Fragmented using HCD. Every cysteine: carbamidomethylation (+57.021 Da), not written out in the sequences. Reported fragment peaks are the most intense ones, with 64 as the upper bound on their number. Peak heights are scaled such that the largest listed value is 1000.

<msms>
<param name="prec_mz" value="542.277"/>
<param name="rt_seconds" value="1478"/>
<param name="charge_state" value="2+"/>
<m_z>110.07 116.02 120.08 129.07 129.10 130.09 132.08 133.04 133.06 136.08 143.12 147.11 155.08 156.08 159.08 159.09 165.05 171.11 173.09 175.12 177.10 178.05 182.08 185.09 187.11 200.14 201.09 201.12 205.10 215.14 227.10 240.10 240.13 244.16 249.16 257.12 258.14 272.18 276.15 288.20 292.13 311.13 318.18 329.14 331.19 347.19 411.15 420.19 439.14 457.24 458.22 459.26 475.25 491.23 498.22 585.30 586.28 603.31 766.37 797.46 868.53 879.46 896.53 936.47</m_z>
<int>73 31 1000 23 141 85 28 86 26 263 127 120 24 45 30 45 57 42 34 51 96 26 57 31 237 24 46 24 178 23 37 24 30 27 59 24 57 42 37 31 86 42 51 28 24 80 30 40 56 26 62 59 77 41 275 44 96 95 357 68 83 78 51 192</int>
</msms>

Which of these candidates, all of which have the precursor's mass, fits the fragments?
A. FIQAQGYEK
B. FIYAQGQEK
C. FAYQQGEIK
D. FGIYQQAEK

Chosen: D (FGIYQQAEK). Matched b and y ions per candidate: 3 for A, 3 for B, 2 for C and 10 for D.

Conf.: 0.99
Annotated peaks: 120.08 is Imm-F, 129.10 is y1-H2O, 130.09 is y1-NH3, 136.08 is Imm-Y, 143.12 is internal-GI-CO, 147.11 is y1, 171.11 is internal-GI, 173.09 is internal-AE-CO, 177.10 is a2, 201.09 is internal-AE, 205.10 is b2, 257.12 is internal-QQ, 258.14 is y2-H2O, 276.15 is y2, 292.13 is internal-YQ, 311.13 is internal-QAE-H2O, 318.18 is b3, 329.14 is internal-QAE, 347.19 is y3, 420.19 is internal-YQQ, 457.24 is y4-H2O, 458.22 is y4-NH3, 475.25 is y4, 491.23 is internal-YQQA, 585.30 is y5-H2O, 586.28 is y5-NH3, 603.31 is y5, 766.37 is y6, 879.46 is y7, 936.47 is y8